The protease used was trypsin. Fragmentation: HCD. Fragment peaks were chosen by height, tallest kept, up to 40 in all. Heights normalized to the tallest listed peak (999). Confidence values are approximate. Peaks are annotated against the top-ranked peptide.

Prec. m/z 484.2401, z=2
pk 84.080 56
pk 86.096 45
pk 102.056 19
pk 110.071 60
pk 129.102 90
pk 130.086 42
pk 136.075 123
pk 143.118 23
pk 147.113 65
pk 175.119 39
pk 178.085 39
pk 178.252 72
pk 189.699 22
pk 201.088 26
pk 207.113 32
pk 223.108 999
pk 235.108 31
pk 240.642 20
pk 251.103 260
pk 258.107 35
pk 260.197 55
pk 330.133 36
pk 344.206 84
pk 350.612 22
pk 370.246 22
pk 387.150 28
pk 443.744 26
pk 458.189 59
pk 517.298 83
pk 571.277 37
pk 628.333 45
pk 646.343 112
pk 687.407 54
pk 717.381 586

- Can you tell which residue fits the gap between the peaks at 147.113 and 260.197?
  The interval measures 113.084 and matches leucine or isoleucine (L/I), residue mass 113.084.

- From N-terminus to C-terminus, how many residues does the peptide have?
  Residue count: 8.

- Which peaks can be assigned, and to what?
  147.113: y1, 260.197: y2, 517.298: y4, 646.343: y5, 717.381: y6, 251.103: b2, 129.102: y1-H2O, 130.086: y1-NH3, 370.246: y3-H2O, 628.333: y5-H2O, 223.108: a2, 201.088: int(AE), 207.113: int(YA-CO), 235.108: int(YA), 258.107: int(EQ), 387.150: int(EEQ), 458.189: int(AEEQ), 84.080: imm K-NH3, 86.096: imm L/I, 102.056: imm E, 136.075: imm Y

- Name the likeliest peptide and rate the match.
  - SYAEEQLK | almost certain

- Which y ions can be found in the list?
  y1, y2, y4, y5 and y6.

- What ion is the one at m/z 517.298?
  Identity of m/z 517.298: y4 - the last 4 residues (EQLK), charge 1+.

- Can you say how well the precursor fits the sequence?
  -0.2 ppm, based on a calculated m/z of 484.2402.

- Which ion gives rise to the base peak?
  The peak at m/z 223.108 belongs to a2, i.e. the first 2 residues (SY), charge 1+, minus CO.